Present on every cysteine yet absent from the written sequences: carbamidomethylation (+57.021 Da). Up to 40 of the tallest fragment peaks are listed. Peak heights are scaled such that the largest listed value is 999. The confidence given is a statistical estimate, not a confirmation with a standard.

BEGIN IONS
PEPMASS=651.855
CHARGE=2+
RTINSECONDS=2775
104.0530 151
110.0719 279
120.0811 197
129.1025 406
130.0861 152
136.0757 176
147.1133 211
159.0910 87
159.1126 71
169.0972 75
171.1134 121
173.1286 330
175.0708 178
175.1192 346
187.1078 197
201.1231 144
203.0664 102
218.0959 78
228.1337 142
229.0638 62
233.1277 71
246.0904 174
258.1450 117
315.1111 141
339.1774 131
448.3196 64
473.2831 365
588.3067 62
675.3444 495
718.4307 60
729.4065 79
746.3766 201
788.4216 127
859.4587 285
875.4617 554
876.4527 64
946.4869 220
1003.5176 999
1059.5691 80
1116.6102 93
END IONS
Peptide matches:
  VSIGASLSDIANR [99%]
Modified residues: none | Elemental formula: C54H95N17O20 | Share of listed intensity explained: 58% | Bonds covered: 9 of 12 | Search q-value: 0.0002 | Observed mass: 1301.695 Da
Explained peaks:
175.1192	y1 +R
473.2831	y4 +IAN
588.3067	y5 +D
675.3444	y6 +S
788.4216	y7 +L
875.4617	y8 +S
946.4869	y9 +A
1003.5176	y10 +G
1116.6102	y11 +I
187.1078	b2 +VS
169.0972	b2-H2O
159.1126	a2
171.1134	internal IG
173.1286	internal SI-CO
175.0708	internal SD-CO
201.1231	internal SI
203.0664	internal SD
258.1450	internal SIG

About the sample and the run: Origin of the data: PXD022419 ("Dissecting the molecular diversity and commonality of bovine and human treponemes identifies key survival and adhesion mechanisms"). Sample conditions: organism: Treponema pedis; material: cell pellet. The enzyme used for digestion was trypsin. The instrument in this experiment was Q Exactive.